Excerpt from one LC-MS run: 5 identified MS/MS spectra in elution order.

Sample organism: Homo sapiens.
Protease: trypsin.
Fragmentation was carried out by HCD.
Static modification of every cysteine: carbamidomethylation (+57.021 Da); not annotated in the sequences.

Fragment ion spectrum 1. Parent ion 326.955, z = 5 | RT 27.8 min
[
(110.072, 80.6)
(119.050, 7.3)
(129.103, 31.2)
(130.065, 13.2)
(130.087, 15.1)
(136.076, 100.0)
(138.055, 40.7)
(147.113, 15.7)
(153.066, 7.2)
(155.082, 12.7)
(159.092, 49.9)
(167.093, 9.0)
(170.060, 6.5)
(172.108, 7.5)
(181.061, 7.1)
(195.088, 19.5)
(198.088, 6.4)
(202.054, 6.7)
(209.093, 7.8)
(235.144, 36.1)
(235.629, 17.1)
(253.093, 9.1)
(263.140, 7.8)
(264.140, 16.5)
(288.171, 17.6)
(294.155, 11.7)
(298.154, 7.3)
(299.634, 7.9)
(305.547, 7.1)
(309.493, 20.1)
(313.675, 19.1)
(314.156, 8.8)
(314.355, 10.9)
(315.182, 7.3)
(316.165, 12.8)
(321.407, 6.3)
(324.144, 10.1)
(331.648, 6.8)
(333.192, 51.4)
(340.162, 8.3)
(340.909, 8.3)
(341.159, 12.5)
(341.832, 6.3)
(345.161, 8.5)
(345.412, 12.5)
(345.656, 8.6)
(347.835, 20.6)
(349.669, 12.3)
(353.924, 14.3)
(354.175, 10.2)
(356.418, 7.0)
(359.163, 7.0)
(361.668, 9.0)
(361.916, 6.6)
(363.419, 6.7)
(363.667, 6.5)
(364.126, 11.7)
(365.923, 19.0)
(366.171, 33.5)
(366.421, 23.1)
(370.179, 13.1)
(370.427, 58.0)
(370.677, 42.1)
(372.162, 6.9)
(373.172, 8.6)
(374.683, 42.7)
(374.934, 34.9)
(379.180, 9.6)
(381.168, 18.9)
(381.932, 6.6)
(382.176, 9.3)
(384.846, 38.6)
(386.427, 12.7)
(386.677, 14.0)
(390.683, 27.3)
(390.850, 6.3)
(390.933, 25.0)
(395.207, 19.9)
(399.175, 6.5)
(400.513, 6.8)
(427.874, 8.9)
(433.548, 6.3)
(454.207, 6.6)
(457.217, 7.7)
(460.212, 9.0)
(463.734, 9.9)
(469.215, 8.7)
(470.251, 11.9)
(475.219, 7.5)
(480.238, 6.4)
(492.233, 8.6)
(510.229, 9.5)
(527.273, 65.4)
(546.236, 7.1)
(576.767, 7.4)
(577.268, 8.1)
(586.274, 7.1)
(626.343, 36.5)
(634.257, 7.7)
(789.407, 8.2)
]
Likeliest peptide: AM[Oxidation]NKEDHYVGHWK, probability 99%
Explained intensity: 45%
Cleavages seen: 10 of 12
Peaks accounted for: H immonium at 110.072, y1-H2O at 129.103, y1-NH3 at 130.087, Y immonium at 136.076, y1 at 147.113, b2-CH4SO at 155.082, W immonium at 159.092, y3++ at 235.629, y4++ at 264.140, internal-VGH at 294.155, y7+++ at 309.493, y5++ at 313.675, precursor-CH4SO^5 at 314.156, precursor-CH4SO^5 isotope at 314.355, y2-H2O at 315.182, y2-NH3 at 316.165, y2 at 333.192, y8+++ at 347.835, internal-KED at 373.172, internal-GHW at 381.168, y9+++ at 390.850, y6++ at 395.207, y10+++ at 433.548, internal-HYVG at 457.217, y7++ at 463.734, y3 at 470.251, internal-VGHW at 480.238, internal-KEDH at 510.229, y4 at 527.273, y9-H2O++ at 576.767, y9-H2O++ isotope at 577.268, y5 at 626.343, y6 at 789.407

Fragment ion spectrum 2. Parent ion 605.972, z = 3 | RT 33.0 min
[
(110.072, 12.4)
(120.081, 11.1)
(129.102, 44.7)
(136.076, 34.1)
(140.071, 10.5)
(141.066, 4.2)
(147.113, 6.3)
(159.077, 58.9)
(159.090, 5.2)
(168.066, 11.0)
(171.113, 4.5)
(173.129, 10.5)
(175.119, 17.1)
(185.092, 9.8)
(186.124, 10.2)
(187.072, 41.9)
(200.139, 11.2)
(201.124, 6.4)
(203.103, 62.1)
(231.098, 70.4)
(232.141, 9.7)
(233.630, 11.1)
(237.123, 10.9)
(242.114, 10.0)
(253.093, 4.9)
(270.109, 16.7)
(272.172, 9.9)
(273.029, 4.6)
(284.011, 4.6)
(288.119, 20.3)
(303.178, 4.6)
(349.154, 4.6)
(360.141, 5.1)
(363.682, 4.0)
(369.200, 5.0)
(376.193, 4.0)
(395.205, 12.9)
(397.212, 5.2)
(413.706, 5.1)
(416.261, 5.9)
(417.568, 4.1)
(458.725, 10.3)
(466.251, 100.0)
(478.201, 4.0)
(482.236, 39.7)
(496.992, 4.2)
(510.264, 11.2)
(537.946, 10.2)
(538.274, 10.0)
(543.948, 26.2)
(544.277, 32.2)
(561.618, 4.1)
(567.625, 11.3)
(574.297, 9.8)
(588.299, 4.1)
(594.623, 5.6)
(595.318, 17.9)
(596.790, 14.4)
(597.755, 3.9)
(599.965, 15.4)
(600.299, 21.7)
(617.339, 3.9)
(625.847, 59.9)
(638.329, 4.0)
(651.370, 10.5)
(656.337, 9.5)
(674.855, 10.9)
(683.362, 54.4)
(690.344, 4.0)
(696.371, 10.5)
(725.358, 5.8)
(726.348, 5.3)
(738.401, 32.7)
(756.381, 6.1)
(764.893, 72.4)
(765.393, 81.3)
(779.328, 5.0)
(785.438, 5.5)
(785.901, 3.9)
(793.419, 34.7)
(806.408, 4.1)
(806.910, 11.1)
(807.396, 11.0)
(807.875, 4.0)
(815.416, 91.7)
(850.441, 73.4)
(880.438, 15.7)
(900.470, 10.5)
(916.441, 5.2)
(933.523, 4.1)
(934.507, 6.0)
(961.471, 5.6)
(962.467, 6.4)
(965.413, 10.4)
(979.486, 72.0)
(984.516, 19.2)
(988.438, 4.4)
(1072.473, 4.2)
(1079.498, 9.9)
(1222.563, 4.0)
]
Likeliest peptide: DATYDGRWLSGKPHGR, probability 99%
Explained intensity: 53%
Cleavages seen: 13 of 15
Peaks accounted for: H immonium at 110.072, Y immonium at 136.076, a2 at 159.077, W immonium at 159.090, internal-LS-CO at 173.129, y1 at 175.119, internal-GK at 186.124, b2 at 187.072, internal-LS at 201.124, y2 at 232.141, y4++ at 233.630, b3-H2O at 270.109, b3 at 288.119, y3 at 369.200, y4 at 466.251, y13+++ at 510.264, y14+++ at 543.948, y14+++ isotope at 544.277, y15+++ at 567.625, precursor-H2O+++ at 599.965, precursor-NH3+++ at 600.299, y11-NH3++ at 617.339, y11++ at 625.847, y6 at 651.370, y12++ at 683.362, y7 at 738.401, y13-NH3++ at 756.381, y13++ at 764.893, y13++ isotope at 765.393, b7 at 779.328, y14-H2O++ at 806.408, y14-NH3++ at 806.910, y14++ at 815.416, b8 at 965.413

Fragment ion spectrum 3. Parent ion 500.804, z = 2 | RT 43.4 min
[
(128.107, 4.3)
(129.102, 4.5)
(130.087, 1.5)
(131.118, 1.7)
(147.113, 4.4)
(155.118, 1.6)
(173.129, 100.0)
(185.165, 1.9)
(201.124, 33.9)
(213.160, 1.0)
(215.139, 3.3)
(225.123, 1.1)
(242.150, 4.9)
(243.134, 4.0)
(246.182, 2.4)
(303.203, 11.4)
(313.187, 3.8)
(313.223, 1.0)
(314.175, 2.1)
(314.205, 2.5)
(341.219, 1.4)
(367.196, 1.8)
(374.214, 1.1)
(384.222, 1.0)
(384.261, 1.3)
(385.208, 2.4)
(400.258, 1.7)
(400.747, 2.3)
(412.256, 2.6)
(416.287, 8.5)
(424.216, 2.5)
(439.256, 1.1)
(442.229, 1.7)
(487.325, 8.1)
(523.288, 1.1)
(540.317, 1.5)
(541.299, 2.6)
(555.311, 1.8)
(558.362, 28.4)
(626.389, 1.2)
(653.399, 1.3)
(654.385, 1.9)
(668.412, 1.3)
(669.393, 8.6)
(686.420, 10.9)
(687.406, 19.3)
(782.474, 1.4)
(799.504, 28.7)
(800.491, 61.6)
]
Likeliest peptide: TVLQ[Deamidated]AALGVK, probability 95%
Explained intensity: 78%
Cleavages seen: 8 of 9
Peaks accounted for: y1-H2O at 129.102, y1-NH3 at 130.087, y1 at 147.113, a2 at 173.129, internal-VL-CO at 185.165, b2 at 201.124, internal-VL at 213.160, internal-LQ[Deamidated]-CO at 215.139, internal-ALG at 242.150, internal-LQ[Deamidated] at 243.134, y2 at 246.182, y3 at 303.203, internal-AALG at 313.187, b3 at 314.205, internal-ALGV at 341.219, internal-LQ[Deamidated]AA at 385.208, y8++ at 400.747, y4 at 416.287, y5 at 487.325, y6 at 558.362, y7 at 687.406, y8 at 800.491

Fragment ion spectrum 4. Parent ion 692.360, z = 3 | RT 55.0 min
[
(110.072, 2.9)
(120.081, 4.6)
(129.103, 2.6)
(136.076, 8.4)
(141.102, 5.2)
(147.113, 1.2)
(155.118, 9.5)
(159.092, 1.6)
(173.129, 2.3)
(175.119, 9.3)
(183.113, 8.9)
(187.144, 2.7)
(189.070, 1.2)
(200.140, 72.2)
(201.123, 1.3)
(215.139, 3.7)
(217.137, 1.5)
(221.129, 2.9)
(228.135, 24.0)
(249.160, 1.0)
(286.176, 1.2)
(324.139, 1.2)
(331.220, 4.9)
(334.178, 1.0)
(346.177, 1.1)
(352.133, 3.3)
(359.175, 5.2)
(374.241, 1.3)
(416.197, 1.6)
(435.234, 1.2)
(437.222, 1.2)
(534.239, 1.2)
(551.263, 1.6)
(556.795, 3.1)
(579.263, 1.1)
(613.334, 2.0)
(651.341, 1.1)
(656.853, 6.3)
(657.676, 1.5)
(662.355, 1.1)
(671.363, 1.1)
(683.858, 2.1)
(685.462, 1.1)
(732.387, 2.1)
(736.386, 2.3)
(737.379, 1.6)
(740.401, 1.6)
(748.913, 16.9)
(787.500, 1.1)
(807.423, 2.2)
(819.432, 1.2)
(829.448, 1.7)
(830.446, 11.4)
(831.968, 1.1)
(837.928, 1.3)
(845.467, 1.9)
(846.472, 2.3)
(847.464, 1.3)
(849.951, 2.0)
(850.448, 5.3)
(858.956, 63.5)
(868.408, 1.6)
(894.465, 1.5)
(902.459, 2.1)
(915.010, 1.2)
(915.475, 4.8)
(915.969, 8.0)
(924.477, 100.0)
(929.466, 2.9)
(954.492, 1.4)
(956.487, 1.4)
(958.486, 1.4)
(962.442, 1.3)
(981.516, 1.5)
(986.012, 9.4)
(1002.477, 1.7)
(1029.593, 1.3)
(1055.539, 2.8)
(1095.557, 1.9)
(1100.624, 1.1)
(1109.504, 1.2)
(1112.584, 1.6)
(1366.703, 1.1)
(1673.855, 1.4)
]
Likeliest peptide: NIMGYIASLHELATTERR, probability 99%
Explained intensity: 79%
Cleavages seen: 10 of 17
Peaks accounted for: H immonium at 110.072, Y immonium at 136.076, internal-SL-CO at 173.129, y1 at 175.119, internal-SL-H2O at 183.113, internal-MG at 189.070, a2 at 200.140, internal-SL at 201.123, b2 at 228.135, internal-LAT at 286.176, y2 at 331.220, internal-GYI at 334.178, internal-MGY at 352.133, b3 at 359.175, b4 at 416.197, a5 at 551.263, y9++ at 556.795, b5 at 579.263, y10++ at 613.334, y11++ at 656.853, y5 at 662.355, y12-NH3++ at 683.858, y13-NH3++ at 740.401, y13++ at 748.913, y7-NH3 at 829.448, y14++ at 830.446, y15-H2O++ at 849.951, y15-NH3++ at 850.448, y15++ at 858.956, y16-H2O++ at 915.475, y16-NH3++ at 915.969, y16++ at 924.477, y9-NH3 at 1095.557, y9 at 1112.584, y12-NH3 at 1366.703

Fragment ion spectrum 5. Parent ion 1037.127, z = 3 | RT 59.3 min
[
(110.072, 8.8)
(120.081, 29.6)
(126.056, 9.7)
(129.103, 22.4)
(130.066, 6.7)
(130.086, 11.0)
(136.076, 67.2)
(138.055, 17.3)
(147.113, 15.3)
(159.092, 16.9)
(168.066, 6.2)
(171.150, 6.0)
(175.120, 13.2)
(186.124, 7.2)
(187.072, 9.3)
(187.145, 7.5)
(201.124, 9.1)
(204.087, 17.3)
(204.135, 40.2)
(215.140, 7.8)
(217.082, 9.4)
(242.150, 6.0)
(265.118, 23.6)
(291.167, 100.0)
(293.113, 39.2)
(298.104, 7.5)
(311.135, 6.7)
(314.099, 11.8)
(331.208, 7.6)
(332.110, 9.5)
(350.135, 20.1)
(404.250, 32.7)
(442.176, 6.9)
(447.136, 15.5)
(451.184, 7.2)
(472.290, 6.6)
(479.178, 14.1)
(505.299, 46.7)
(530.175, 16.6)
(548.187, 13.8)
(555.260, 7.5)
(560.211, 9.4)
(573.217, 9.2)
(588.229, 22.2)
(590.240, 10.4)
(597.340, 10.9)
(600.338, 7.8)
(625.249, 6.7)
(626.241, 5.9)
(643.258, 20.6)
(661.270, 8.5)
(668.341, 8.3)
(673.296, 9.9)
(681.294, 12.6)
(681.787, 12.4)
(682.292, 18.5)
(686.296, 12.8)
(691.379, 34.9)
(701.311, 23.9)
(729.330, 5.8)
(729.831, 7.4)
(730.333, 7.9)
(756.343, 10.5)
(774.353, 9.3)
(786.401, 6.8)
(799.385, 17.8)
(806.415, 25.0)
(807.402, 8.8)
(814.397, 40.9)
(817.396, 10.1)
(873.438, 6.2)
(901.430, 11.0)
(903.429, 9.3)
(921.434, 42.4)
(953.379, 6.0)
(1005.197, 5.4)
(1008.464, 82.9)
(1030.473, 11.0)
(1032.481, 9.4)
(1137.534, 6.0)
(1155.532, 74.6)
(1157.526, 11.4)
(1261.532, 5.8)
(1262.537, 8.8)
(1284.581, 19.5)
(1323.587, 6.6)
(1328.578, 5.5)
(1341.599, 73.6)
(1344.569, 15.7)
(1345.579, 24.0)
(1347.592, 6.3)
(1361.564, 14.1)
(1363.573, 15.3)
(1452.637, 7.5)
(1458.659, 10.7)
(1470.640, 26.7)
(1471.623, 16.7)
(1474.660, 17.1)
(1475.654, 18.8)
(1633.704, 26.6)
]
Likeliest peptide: MMGNGVLLSEDDTIYEGEFSDDWTLSGK, probability 99%
Explained intensity: 62%
Cleavages seen: 16 of 27
Peaks accounted for: F immonium at 120.081, y1-H2O at 129.103, y1-NH3 at 130.086, Y immonium at 136.076, y1 at 147.113, W immonium at 159.092, y2-H2O at 186.124, internal-EG at 187.072, internal-TI-CO at 187.145, internal-LS at 201.124, y2 at 204.135, internal-TI at 215.140, internal-SE at 217.082, internal-YE-CO at 265.118, y3 at 291.167, internal-YE at 293.113, internal-SED-H2O at 314.099, internal-SED at 332.110, internal-YEG at 350.135, y4 at 404.250, internal-SEDD at 447.136, internal-YEGE at 479.178, y5 at 505.299, b6-NH3 at 573.217, b6 at 590.240, b7-NH3 at 686.296, y6 at 691.379, b8-NH3 at 799.385, y8 at 921.434, y9 at 1008.464, b10 at 1032.481, y10 at 1155.532, b12 at 1262.537, y11 at 1284.581, y12-H2O at 1323.587, y12 at 1341.599, b13-H2O at 1345.579, y13-H2O at 1452.637, b14-H2O at 1458.659, y13 at 1470.640, y14 at 1633.704